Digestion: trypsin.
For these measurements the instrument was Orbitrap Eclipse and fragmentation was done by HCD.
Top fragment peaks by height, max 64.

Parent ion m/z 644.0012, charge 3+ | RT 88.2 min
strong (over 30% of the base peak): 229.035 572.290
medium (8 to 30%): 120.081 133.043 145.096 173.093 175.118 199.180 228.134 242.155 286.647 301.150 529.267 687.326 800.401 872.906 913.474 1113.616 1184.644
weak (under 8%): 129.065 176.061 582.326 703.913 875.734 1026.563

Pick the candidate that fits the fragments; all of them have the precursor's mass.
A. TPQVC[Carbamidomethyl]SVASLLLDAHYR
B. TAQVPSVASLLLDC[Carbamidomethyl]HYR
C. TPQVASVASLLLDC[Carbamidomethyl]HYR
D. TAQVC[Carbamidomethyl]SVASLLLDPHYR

Answer: D (TAQVC[Carbamidomethyl]SVASLLLDPHYR).

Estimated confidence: 0.99
Explained peaks: y1 at 175.118, y4 at 572.290, y4++ at 286.647, y5 at 687.326, y6 at 800.401, y7 at 913.474, y8 at 1026.563, y9 at 1113.616, y10 at 1184.644, b2 at 173.093, b3 at 301.150, a2 at 145.096, int QV at 228.134, imm(C(cam)) at 133.043